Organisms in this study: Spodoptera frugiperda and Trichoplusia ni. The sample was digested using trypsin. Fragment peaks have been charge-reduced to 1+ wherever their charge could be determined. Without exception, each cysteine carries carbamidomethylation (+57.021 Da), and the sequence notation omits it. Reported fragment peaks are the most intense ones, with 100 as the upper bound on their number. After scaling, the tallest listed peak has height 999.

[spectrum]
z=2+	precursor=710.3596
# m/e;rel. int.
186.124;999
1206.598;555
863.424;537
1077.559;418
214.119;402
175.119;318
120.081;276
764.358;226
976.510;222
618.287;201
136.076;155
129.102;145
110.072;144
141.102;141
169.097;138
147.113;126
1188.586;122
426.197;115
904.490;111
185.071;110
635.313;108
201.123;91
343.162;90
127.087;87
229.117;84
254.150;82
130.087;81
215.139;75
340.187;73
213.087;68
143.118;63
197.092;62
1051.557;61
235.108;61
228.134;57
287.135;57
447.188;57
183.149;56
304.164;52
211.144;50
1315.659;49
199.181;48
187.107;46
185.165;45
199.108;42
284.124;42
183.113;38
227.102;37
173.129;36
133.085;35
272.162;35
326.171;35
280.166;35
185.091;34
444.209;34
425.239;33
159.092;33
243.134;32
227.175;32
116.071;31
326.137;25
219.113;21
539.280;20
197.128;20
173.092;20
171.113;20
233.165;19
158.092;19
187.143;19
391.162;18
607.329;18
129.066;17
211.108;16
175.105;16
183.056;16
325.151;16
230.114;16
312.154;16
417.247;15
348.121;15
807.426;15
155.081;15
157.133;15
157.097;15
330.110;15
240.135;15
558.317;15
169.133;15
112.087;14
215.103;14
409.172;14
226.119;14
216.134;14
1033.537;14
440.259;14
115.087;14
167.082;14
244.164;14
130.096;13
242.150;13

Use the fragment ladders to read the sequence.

The precursor's neutral mass is 1418.705 Da, given m/z 710.3596 and charge 2+.

Stepping through the y ions from the C-terminus, beginning from water plus a proton (19.018):
y1 175.119: +156.101 = R
y2 304.164: +129.045 = E
y3 417.247: +113.083 = L/I
y ion 635.313: +218.066 = a gap, perhaps A + M(+15.99), or M + S
y ion 764.358: +129.045 = E
y ion 863.424: +99.066 = V
y ion 976.510: +113.086 = L/I
y ion 1077.559: +101.049 = T
y ion 1206.598: +129.039 = E
From the last y ion up to MH+: 213.11 = a gap, perhaps G + R, or N + V

b fragments, read from the N-terminus, starting with one proton (1.007):
b2 214.119: +213.112 = a gap, perhaps G + R, or N + V
b3 343.162: +129.043 = E
b4 444.209: +101.047 = T

Together the steps give [gap 213.112]ETLVE[gap 218.066]LER, with each open stretch written as its mass. L = Leu or Ile.

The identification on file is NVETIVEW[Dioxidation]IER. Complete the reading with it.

213.112 Da is NV, whose residues add up to 213.111.
218.066 Da is W[Dioxidation], whose residues add up to 218.069.
Whole peptide: calculated 1418.704 Da, measured 1418.705.

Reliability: 90%
Interpreted peaks:
175.119,y1
304.164,y2
417.247,y3
635.313,y4
764.358,y5
863.424,y6
976.510,y7
1077.559,y8
539.280,y8^2
1206.598,y9
214.119,b2
343.162,b3
444.209,b4
158.092,y1-NH3
287.135,y2-NH3
618.287,y4-NH3
1188.586,y9-H2O
197.092,b2-NH3
325.151,b3-H2O
326.137,b3-NH3
426.197,b4-H2O
186.124,a2
187.143,int(TI-CO)
197.128,int(TI-H2O)
201.123,int(VE-CO)
211.108,int(VE-H2O)
215.139,int(TI)
229.117,int(VE)
243.134,int(IE)
330.110,int(EW[Dioxidation]-H2O)
348.121,int(EW[Dioxidation])
447.188,int(VEW[Dioxidation])
112.087,imm R-NH3
159.092,imm W